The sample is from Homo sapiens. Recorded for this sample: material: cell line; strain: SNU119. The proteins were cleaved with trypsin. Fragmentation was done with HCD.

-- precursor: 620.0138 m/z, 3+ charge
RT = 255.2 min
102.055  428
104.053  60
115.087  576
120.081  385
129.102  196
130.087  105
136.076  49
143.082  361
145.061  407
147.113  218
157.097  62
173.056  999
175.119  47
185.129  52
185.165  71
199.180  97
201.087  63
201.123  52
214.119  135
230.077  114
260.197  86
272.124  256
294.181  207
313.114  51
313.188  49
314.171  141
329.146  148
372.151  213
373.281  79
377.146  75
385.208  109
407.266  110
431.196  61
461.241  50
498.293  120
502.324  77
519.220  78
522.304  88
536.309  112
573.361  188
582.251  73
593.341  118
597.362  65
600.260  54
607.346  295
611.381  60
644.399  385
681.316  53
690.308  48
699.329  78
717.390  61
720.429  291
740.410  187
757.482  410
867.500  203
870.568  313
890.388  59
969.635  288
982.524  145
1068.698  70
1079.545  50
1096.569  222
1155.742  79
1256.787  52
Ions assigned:
102.055 immonium E
129.102 y1-H2O+
130.087 y1-NH3+
145.061 a1+
147.113 y1+
173.056 b1+
230.077 GDG internal
260.197 y2+
272.124 b2+
314.171 AEL internal
329.146 b3+
373.281 y3+
385.208 IAAE internal
502.324 y4+
573.361 y5+
644.399 y6+
757.482 y7+
870.568 y8+
969.635 y9+
1068.698 y10+
1155.742 y11+
1256.787 y12+
Matches:
* [+43.0058]-EVGDGTTSVVIIAAELLK | 99%
Elemental formula: C81H140N20O29
Calculated monoisotopic mass: 1857.0095 Da
Bonds covered: 15 of 17
Protein match: T-complex protein 1 subunit alpha (TCP1, P17987)
Residues: 85-102
Organism: Homo sapiens
Measured neutral mass: 1857.020 Da
Residues whose order the peaks leave open: D4-T6